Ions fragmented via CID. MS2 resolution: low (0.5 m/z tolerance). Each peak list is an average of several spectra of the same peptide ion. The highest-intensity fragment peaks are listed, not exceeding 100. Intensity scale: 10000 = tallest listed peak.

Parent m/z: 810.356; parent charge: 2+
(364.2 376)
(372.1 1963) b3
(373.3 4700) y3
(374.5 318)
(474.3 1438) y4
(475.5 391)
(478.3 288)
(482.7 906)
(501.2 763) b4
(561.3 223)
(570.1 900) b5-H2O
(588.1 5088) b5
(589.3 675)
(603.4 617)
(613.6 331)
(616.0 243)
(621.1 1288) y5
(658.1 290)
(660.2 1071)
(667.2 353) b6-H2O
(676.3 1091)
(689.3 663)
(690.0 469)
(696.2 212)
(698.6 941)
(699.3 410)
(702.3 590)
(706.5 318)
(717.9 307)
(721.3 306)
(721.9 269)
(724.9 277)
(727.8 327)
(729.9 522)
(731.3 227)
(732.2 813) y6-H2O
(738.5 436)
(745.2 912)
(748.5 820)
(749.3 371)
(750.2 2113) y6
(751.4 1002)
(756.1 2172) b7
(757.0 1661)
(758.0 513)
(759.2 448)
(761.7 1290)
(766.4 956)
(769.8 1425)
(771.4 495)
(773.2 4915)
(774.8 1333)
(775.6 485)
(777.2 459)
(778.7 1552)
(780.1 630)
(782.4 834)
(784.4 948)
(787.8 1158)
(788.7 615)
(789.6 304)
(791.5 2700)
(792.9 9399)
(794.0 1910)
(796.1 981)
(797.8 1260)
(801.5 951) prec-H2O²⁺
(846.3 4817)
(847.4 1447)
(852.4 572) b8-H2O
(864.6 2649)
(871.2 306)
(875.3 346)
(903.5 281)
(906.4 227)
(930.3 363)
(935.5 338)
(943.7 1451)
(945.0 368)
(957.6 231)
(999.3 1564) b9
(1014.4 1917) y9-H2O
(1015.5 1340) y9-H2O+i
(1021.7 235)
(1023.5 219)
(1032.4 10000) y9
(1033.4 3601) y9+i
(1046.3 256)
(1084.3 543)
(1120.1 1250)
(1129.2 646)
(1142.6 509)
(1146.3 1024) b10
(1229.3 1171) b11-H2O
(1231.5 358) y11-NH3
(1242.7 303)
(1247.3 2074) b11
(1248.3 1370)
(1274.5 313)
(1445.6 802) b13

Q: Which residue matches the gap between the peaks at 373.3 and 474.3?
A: The residue mass of threonine (T) is 101.0, which matches the gap of 101.0.

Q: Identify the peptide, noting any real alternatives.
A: Q[-17.0265]LM[+15.9949]ESPANEM[+15.9949]TPTR (secure)